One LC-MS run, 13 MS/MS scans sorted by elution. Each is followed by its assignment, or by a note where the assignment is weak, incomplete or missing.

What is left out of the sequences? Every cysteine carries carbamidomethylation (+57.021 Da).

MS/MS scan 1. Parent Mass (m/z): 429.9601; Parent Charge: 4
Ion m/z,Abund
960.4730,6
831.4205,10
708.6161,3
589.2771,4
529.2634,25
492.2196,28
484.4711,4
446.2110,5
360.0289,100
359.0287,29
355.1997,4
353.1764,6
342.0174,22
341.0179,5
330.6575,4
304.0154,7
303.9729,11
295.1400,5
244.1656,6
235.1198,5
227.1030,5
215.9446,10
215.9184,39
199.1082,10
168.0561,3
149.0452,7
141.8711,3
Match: PHAADPAPESGGKEEPK (90%)
Modifications: none; Calculated mass: 1715.8115 Da; Mass error: -0.1 ppm; Bond coverage: 7 of 16; Residues whose order the peaks leave open: P1-H2, A3-D5, S10-E15, P16-K17
Ion assignments: y2 (244.1656), y8 (831.4205), y9 (960.4730), y10^2 (529.2634), y10^3 (353.1764), b2 (235.1198), b5 (492.2196), b6 (589.2771), b6^2 (295.1400), b7^2 (330.6575), y3-18 (355.1997)

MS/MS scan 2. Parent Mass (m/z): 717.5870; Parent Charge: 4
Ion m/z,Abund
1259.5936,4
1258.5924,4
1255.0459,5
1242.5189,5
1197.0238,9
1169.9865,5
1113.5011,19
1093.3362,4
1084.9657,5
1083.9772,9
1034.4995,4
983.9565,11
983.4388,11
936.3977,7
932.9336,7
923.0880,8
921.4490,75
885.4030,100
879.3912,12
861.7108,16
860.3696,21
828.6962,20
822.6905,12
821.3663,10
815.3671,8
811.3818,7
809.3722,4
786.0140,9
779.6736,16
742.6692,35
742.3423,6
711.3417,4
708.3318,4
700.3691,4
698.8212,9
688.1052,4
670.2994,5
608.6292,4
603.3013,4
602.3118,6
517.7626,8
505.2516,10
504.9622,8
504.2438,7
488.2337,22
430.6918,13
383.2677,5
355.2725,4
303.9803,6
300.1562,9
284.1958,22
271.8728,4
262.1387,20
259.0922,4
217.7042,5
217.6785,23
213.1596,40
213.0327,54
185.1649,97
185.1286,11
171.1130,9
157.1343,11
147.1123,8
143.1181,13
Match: VIAVEEPEKDN(+0.98)GTSGEENRPPEPEDK selected as M+1 (90%)
Modifications: deamidation on N11; Calculated mass: 2865.3152 Da; Bond coverage: 14 of 25; Residues whose order the peaks leave open: P7-K9, D10-N11, G12-T13, E16-R19, P20-E22, P23-E24
Ion assignments: y1 (147.1123), y2 (262.1387), y4 (488.2337), y7 (811.3818), y11^2 (670.2994), y12^2 (698.8212), y13^2 (742.3423), y15^2 (821.3663), y17^2 (936.3977), y20^2 (1113.5011), y20^3 (742.6692), y22^2 (1242.5189), y22^3 (828.6962), y23^3 (861.7108), y24^3 (885.4030), y25^3 (923.0880), b2 (213.1596), b3 (284.1958), b4 (383.2677), a2 (185.1649), a4 (355.2725), AV-28 internal (143.1181), IA-28 internal (157.1343), AV internal (171.1130), IA internal (185.1286), EE internal (259.0922), AVE internal (300.1562)

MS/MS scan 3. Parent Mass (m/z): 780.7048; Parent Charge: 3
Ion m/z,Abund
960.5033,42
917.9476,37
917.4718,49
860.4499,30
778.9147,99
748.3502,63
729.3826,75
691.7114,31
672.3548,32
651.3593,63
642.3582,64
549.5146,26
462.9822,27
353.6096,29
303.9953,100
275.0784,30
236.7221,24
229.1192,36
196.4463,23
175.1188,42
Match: VDMCNYVNINGVTAHPHIER selected as M+1 (90%)
Modifications: only the fixed ones; Calculated mass: 2338.0947 Da; Bond coverage: 8 of 19; Residues whose order the peaks leave open: V1-C4, I9-V12, T13-H15, P16-E19
Ion assignments: y1 (175.1188), y5 (651.3593), y8 (960.5033), y12^2 (672.3548), y13^2 (729.3826), y14^2 (778.9147), y15^2 (860.4499), y16^2 (917.4718), CN internal (275.0784)

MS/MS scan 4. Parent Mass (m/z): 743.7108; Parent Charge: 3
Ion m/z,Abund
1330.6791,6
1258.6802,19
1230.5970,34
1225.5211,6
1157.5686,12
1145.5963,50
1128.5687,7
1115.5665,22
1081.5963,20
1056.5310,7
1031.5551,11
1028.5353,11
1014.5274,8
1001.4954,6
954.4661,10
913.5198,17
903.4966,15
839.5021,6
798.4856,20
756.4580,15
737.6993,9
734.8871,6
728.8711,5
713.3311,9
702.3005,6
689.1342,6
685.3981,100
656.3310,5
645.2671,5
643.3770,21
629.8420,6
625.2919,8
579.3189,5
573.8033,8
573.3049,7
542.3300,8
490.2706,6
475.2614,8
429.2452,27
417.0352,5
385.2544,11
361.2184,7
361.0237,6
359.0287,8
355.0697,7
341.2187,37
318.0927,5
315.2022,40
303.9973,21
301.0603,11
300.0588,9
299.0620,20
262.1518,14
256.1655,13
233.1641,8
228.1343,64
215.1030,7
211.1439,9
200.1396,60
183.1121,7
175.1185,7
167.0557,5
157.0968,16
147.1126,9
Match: HTGTEVFLSVTGEQYGHPIR selected as M+1 (80%)
Ion assignments: y1 (175.1185), y3 (385.2544), y10 (1157.5686), b6 (625.2919), b9-18 (954.4661), parent-17^3 (737.6993)

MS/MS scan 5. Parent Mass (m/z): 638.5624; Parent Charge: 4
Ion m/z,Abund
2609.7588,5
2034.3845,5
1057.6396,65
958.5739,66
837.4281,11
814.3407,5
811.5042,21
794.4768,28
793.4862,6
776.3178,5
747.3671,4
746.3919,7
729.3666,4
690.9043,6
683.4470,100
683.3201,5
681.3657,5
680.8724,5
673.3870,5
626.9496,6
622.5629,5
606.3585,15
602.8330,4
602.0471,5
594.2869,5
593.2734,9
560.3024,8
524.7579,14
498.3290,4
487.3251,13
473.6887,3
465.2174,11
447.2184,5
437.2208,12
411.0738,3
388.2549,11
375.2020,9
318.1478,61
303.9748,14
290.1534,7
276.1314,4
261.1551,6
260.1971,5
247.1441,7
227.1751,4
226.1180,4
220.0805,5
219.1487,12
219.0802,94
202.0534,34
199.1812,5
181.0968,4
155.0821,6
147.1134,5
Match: FVGHM(+15.99)DENLMTHQALHLLGENK selected as M+1 (90%)
Modifications: oxidation on M5; Calculated mass: 2549.2155 Da; Bond coverage: 9 of 21; Residues whose order the peaks leave open: F1-V2, G3-N8, T11-H16, G19-E20
Ion assignments: y1 (147.1134), y2 (261.1551), y4 (447.2184), y5 (560.3024), y6 (673.3870), y12^2 (680.8724), y13^2 (746.3919), b2 (247.1441), b8^2 (473.6887), a2 (219.1487)

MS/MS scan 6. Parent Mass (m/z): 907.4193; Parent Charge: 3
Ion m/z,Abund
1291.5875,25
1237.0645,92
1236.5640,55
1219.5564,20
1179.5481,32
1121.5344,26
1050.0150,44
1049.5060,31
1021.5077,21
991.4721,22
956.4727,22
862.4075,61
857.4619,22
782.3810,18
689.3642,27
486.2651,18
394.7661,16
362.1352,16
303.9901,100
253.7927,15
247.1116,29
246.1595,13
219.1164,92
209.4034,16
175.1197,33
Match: M(+15.99)VDDGSGEAEVWRIEDNELAPVDR selected as M+2 (90%)
Modifications: oxidation on M1; Calculated mass: 2717.2239 Da; Bond coverage: 7 of 23; Residues whose order the peaks leave open: M1-V2, G5-S6, G7-E8, A9-A20, P21-D23
Ion assignments: y1 (175.1197), y4 (486.2651), y16^2 (956.4727), y18^2 (1049.5060), y20^2 (1121.5344), y22^2 (1236.5640), b2 (247.1116), b3 (362.1352), a2 (219.1164), y18^2 iso1 (1050.0150), y22^2 iso1 (1237.0645)

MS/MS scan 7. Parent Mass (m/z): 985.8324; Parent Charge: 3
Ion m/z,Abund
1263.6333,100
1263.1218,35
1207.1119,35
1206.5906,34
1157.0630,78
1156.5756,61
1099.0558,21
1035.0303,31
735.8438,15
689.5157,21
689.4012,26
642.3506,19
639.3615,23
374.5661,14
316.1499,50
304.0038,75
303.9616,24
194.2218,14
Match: SDLLNVDEGLERPMSAASQTSIVVHER selected as M+2 (60%)
Ion assignments: y5 (639.3615), y20^2 (1099.0558), y21^2 (1156.5756), y23^2 (1263.1218), b3 (316.1499), b6 (642.3506), y23^2 iso1 (1263.6333)

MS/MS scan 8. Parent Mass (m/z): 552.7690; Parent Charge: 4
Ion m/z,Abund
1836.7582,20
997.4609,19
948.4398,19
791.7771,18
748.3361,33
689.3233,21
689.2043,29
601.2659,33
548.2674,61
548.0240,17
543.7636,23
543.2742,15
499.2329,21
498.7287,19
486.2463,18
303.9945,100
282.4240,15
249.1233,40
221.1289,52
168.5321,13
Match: QQILHSEEFVTFFDHSSR selected as M+1 (90%)
Modifications: none; Calculated mass: 2206.0443 Da; Bond coverage: 5 of 17; Residues whose order the peaks leave open: Q1-F9, T11-F12, H15-R18
Ion assignments: y4 (486.2463), y5 (601.2659), y6 (748.3361), y8^2 (498.7287), y9^2 (548.2674), b8-17 (948.4398), parent-18^4 (548.0240), y8^2 iso1 (499.2329)

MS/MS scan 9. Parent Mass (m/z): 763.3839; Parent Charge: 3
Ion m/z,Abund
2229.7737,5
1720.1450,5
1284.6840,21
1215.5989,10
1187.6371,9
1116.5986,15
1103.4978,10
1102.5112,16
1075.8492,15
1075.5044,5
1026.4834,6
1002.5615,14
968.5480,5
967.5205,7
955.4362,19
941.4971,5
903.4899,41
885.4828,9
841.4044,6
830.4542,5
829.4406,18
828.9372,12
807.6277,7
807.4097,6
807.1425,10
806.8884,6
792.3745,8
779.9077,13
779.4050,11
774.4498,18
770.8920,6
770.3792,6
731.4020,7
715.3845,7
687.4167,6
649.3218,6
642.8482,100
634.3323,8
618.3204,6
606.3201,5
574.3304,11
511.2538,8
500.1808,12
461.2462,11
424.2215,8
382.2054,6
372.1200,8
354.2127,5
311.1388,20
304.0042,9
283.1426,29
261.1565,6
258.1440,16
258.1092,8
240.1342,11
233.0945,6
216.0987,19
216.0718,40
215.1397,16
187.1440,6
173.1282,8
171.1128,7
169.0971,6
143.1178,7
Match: EMEQLVELANYHVLSQQQK selected as M+1 (90%)
Modifications: none; Calculated mass: 2286.1314 Da; Bond coverage: 6 of 18; Residues whose order the peaks leave open: E1-Q4, E7-Y11, H12-V13, S15-K19
Ion assignments: y5 (618.3204), y6 (731.4020), y8 (967.5205), y13^2 (779.4050), y14^2 (828.9372), y15^2 (885.4828), y2-17 (258.1440), y13-17^2 (770.8920), b3-18 (372.1200), b4-18 (500.1808), b8-17 (955.4362), b9-17 (1026.4834), a2 (233.0945), y13^2 iso1 (779.9077), y14^2 iso1 (829.4406)

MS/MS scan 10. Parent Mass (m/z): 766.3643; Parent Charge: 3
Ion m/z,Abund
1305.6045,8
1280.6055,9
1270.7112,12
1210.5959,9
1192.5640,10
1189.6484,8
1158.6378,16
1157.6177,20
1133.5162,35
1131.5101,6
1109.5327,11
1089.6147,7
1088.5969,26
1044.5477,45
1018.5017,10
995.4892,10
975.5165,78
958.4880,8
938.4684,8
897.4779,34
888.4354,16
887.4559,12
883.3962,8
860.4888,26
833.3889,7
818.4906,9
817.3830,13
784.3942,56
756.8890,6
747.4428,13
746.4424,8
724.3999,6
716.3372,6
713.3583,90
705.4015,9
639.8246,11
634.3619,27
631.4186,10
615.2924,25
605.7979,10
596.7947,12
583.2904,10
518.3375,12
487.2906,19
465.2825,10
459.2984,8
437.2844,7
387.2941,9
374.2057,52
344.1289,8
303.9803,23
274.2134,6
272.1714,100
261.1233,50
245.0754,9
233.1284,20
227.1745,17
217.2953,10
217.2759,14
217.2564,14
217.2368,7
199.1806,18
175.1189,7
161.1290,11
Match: DELRPLYMDFQATTPMDPR selected as M+1 (99%)
Modifications: none; Calculated mass: 2295.0664 Da; Bond coverage: 12 of 18; Residues whose order the peaks leave open: D1-E2, L3-L6, P15-D17
Ion assignments: y1 (175.1189), y2 (272.1714), y5 (615.2924), y6 (716.3372), y7 (817.3830), y8 (888.4354), b2 (245.0754), b6 (724.3999), b7 (887.4559), b8 (1018.5017), b9 (1133.5162), b10 (1280.6055), y15-17^2 (883.3962), PMD internal (344.1289), PLY internal (374.2057)

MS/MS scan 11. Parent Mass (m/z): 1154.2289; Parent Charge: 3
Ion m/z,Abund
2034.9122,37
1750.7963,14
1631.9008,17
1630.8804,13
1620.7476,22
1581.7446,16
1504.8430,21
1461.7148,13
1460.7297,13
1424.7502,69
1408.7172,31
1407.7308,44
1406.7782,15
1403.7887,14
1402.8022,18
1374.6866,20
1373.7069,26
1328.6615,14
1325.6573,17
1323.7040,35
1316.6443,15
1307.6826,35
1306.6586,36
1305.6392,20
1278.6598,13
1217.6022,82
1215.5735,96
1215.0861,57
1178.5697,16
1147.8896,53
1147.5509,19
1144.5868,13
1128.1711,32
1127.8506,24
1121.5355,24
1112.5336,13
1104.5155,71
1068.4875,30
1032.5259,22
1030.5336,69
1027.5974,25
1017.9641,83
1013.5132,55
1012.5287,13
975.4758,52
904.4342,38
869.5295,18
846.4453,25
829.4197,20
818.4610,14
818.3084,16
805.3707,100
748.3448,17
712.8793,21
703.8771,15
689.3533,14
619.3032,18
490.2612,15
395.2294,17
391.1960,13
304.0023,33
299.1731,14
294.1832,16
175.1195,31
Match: QGLYDRLPSPPVTPGMECSGVIEAVGEEVTDR selected as M+2 (99%)
Modifications: only the fixed ones; Calculated mass: 3457.6494 Da; Bond coverage: 18 of 31; Residues whose order the peaks leave open: Q1-L3, Y4-L7, P8-S9, P10-V12, P14-E17, G20-V21, T30-D31
Ion assignments: y1 (175.1195), y3 (391.1960), y4 (490.2612), y5 (619.3032), y6 (748.3448), y7 (805.3707), y8 (904.4342), y9 (975.4758), y10 (1104.5155), y11 (1217.6022), y13 (1373.7069), y14 (1460.7297), y15 (1620.7476), y19 (2034.9122), y19^2 (1017.9641), y20^2 (1068.4875), y23^2 (1215.0861), b3 (299.1731), b7 (846.4453), b9 (1030.5336), b12 (1323.7040), b13 (1424.7502), b13^2 (712.8793), b21^2 (1121.5355), b7-17 (829.4197), b9-18 (1012.5287), b9-17 (1013.5132), b12-17 (1306.6586), b13-17 (1407.7308), b13-18^2 (703.8771), b21-18^2 (1112.5336), parent-18^3 (1147.5509), parent-17^3 (1147.8896), PPV internal (294.1832), LPSP internal (395.2294)

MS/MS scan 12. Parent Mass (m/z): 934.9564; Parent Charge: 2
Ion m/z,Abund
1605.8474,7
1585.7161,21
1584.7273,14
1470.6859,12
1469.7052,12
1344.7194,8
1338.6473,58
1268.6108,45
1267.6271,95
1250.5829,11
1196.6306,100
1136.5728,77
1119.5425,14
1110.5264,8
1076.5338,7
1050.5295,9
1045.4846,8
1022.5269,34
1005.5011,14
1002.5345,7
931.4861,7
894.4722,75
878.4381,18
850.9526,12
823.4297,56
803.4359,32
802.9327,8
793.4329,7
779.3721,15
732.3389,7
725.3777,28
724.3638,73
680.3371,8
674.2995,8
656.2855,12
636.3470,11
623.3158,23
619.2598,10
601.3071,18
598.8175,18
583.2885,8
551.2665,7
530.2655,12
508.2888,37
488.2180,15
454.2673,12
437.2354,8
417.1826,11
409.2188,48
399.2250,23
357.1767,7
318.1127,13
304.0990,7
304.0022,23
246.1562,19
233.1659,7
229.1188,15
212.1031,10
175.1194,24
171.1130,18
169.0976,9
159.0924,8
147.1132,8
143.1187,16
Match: GLIDMAMNQAVTDVYAR selected as M+1 (99%)
Modifications: none; Calculated mass: 1866.8968 Da; Bond coverage: 15 of 16; Residues whose order the peaks leave open: G1-L2
Ion assignments: y1 (175.1194), y2 (246.1562), y3 (409.2188), y4 (508.2888), y5 (623.3158), y6 (724.3638), y7 (823.4297), y8 (894.4722), y9 (1022.5269), y10 (1136.5728), y11 (1267.6271), y12 (1338.6473), y13 (1469.7052), y14 (1584.7273), b2 (171.1130), b4 (399.2250), b5 (530.2655), b6 (601.3071), b7 (732.3389), b10 (1045.4846), y9-17 (1005.5011), y10-17 (1119.5425), y11-17 (1250.5829), b6-18 (583.2885), a2 (143.1187), ID internal (229.1188), DMA internal (318.1127)

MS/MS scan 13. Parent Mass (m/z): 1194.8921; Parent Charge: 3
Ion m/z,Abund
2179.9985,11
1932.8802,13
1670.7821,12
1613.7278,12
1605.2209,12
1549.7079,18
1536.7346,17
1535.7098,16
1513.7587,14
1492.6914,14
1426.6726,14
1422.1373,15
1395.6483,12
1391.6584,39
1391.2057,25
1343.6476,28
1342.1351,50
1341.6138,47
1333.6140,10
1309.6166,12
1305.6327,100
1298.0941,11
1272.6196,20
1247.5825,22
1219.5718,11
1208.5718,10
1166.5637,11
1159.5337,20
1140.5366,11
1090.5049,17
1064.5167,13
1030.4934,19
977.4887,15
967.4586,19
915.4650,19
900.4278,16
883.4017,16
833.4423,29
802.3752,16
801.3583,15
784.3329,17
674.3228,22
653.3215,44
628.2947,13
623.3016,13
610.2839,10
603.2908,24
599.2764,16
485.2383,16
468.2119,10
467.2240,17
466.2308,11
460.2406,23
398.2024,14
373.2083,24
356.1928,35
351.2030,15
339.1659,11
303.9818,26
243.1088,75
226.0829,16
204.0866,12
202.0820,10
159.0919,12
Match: NQLQDMAVSTGGTVFGDEAM(+15.99)GLALEDIQAHDFGK selected as M+1 (99%)
Modifications: oxidation on M20; Calculated mass: 3580.6450 Da; Bond coverage: 21 of 33; Residues whose order the peaks leave open: N1-Q2, Q4-D5, G11-V14, G16-M20, G21-L22, F32-K34
Ion assignments: y3 (351.2030), y4 (466.2308), y5 (603.2908), y6 (674.3228), y7 (802.3752), y8 (915.4650), y9 (1030.4934), y10 (1159.5337), y11 (1272.6196), y12 (1343.6476), y14 (1513.7587), y20 (2179.9985), y20^2 (1090.5049), y24^2 (1247.5825), y25^2 (1298.0941), y26^2 (1341.6138), y28^2 (1426.6726), y31^2 (1613.7278), b2 (243.1088), b3 (356.1928), b5 (599.2764), b7 (801.3583), b8 (900.4278), b15 (1549.7079), y11-17^2 (628.2947), y26-64^2 (1309.6166), y31-17^2 (1605.2209), b2-17 (226.0829), b3-17 (339.1659), b4-17 (467.2240), b7-17 (784.3329), b8-17 (883.4017), QLQD internal (485.2383)

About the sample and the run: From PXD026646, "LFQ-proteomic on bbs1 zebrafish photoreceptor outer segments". Derived from Danio rerio. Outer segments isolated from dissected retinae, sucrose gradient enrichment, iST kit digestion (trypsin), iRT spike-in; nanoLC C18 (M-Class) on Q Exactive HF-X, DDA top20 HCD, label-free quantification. The sample: material: photoreceptor outer segments (retina); genotype: bbs1 knockout; time: adult, 5 months; extract: sucrose gradient enriched outer segments. Digestion of the proteins employed trypsin. Fragmentation was done with HCD.